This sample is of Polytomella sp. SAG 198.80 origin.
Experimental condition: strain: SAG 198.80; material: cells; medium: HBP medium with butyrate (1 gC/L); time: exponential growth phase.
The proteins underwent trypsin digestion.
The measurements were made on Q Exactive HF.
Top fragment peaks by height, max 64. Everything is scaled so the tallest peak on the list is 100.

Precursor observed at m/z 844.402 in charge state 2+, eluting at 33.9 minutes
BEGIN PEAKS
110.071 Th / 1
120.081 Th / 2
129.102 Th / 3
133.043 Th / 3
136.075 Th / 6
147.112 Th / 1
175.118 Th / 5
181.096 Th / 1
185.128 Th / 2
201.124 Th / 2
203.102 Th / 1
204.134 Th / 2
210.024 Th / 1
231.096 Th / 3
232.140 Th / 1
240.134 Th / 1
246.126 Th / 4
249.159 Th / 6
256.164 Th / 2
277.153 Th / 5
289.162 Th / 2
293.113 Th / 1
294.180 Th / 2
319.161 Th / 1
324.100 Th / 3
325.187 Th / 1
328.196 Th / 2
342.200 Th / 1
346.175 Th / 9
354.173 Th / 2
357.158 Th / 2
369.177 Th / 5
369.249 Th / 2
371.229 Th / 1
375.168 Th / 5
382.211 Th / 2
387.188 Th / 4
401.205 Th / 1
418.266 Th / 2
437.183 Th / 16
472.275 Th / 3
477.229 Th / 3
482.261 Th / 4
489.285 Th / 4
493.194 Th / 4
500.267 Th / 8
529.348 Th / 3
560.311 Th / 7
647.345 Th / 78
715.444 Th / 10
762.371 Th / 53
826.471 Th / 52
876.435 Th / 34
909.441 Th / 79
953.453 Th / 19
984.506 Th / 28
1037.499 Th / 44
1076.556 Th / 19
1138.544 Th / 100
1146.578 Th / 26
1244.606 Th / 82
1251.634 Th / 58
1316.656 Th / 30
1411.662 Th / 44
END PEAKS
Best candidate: IYC(cam)LTQFN(deam)SASLNR
Reliability: confident, 99%
Modifications: carbamidomethylation on C3 and deamidation on N8; Chemical formula: C73H114N20O24S; Calculated mass: 1686.8036 Da; Matched intensity: 57%; Bond coverage: 10 of 13; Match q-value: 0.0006; Residues whose order the peaks leave open: I1-Y2, A10-L12
What each peak is:
BEGIN PEAKS
110.071 Th / 1 n/a
120.081 Th / 2 imm. F
129.102 Th / 3 n/a
133.043 Th / 3 imm. C(cam)
136.075 Th / 6 imm. Y
147.112 Th / 1 n/a
175.118 Th / 5 y1
181.096 Th / 1 n/a
185.128 Th / 2 n/a
201.124 Th / 2 internal SL
203.102 Th / 1 n/a
204.134 Th / 2 n/a
210.024 Th / 1 n/a
231.096 Th / 3 n/a
232.140 Th / 1 n/a
240.134 Th / 1 n/a
246.126 Th / 4 n/a
249.159 Th / 6 a2
256.164 Th / 2 n/a
277.153 Th / 5 b2
289.162 Th / 2 y2
293.113 Th / 1 n/a
294.180 Th / 2 n/a
319.161 Th / 1 n/a
324.100 Th / 3 internal YC(cam)
325.187 Th / 1 n/a
328.196 Th / 2 n/a
342.200 Th / 1 n/a
346.175 Th / 9 n/a
354.173 Th / 2 n/a
357.158 Th / 2 internal C(cam)LT-H2O
369.177 Th / 5 n/a
369.249 Th / 2 n/a
371.229 Th / 1 n/a
375.168 Th / 5 internal C(cam)LT
382.211 Th / 2 n/a
387.188 Th / 4 n/a
401.205 Th / 1 n/a
418.266 Th / 2 n/a
437.183 Th / 16 b3
472.275 Th / 3 n/a
477.229 Th / 3 n/a
482.261 Th / 4 n/a
489.285 Th / 4 n/a
493.194 Th / 4 n/a
500.267 Th / 8 n/a
529.348 Th / 3 n/a
560.311 Th / 7 y5
647.345 Th / 78 y6
715.444 Th / 10 n/a
762.371 Th / 53 y7
826.471 Th / 52 n/a
876.435 Th / 34 n/a
909.441 Th / 79 y8
953.453 Th / 19 n/a
984.506 Th / 28 n/a
1037.499 Th / 44 y9
1076.556 Th / 19 n/a
1138.544 Th / 100 y10
1146.578 Th / 26 n/a
1244.606 Th / 82 n/a
1251.634 Th / 58 y11
1316.656 Th / 30 n/a
1411.662 Th / 44 y12
END PEAKS